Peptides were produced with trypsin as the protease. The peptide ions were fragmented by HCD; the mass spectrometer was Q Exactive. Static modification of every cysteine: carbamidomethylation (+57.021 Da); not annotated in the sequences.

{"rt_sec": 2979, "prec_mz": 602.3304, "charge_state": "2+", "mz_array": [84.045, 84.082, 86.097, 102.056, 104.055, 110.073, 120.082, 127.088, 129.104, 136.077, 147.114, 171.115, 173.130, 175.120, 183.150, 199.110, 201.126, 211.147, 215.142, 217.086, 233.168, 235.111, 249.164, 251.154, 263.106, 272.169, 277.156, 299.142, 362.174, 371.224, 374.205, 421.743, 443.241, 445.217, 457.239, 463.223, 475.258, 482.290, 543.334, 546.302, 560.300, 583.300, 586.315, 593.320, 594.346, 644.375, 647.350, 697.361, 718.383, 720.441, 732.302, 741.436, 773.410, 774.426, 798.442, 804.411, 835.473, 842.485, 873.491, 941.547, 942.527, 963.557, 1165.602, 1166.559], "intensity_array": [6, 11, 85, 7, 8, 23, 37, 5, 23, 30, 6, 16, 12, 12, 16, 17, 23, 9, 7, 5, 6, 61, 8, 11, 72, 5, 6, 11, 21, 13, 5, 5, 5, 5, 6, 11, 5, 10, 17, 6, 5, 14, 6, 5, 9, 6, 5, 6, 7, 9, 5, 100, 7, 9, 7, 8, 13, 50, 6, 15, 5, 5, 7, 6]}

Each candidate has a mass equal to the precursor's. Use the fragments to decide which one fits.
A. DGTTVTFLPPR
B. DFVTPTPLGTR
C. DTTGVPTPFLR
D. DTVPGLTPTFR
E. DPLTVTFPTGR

Option: B; peptide: DFVTPTPLGTR. How many b and y ions does each candidate match? 2 for A, 11 for B, 2 for C, 3 for D and 1 for E.

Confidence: very strong, 99%
What each peak is:
86.097,immonium L/I
120.082,immonium F
171.115,int LG
173.130,int VT-CO
175.120,y1
183.150,int PL-CO
199.110,int TP
201.126,int VT
211.147,int PL
235.111,a2
263.106,b2
272.169,y5²⁺
362.174,b3
371.224,y7²⁺
421.743,y8²⁺
445.217,b4-H2O
463.223,b4
543.334,y5
593.320,precursor-H2O²⁺
644.375,y6
741.436,y7
842.485,y8
941.547,y9